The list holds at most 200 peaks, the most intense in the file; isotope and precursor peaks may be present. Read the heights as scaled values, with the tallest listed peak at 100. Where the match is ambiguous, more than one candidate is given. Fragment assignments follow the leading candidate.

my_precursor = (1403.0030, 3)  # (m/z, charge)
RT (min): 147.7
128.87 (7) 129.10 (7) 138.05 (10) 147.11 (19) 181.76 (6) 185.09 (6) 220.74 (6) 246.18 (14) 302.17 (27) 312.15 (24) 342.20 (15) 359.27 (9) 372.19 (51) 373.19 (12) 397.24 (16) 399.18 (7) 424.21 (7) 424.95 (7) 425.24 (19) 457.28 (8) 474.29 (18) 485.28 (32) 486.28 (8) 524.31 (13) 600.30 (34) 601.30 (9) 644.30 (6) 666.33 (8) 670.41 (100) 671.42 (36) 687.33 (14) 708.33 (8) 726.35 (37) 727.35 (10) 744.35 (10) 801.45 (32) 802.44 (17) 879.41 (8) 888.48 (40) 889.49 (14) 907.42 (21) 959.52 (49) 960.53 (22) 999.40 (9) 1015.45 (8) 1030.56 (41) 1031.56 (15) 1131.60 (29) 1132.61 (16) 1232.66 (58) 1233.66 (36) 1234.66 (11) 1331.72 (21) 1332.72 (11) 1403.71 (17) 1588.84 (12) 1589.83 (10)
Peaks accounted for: 147.11 y1 | 246.18 y2 | 359.27 y3 | 474.29 y4 | 670.41 y6 | 801.45 y7 | 888.48 y8 | 959.52 y9 | 1030.56 y10 | 1131.60 y11 | 1232.66 y12 | 1331.72 y13 | 372.19 b3 | 485.28 b4 | 600.30 b5 | 687.33 b6 | 907.42 b8 | 129.10 y1-18 | 726.35 b7-18 | 457.28 a4 | 312.15 internal-PVD | 342.20 internal-LLD | 425.24 internal-PVDI | 524.31 internal-PVDIV | 373.19 b3 13C | 486.28 b4 13C | 671.42 y6 13C | 727.35 b7-18 13C | 889.49 y8 13C | 960.53 y9 13C | 1031.56 y10 13C | 1132.61 y11 13C | 1233.66 y12 13C | 1234.66 y12 13C2 | 1332.72 y13 13C
Top candidate: [Gln->pyro-Glu]-QFLLDSGYFSDNILC[Carbamidomethyl]HFC[Carbamidomethyl]ASM[Oxidation]ISGLVTTAASMPVDIVK (prob. 99%)
Chemical formula: C187H288N44O58S4 | Precursor mass error: +1.2 ppm | Share of listed intensity explained: 80% | Bonds covered: 17 of 37 | From protein: Mitochondrial 2-oxoglutarate/malate carrier protein (Slc25a11, Q9CR62) | Organism: Mus musculus | Observed mass: 4205.987 Da

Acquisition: Species: Mus musculus. The sample: genotype: wild type; material: heart; extract: integral membrane fraction (carbonate-extracted); time: adult. The peptides come from proteins digested with trypsin.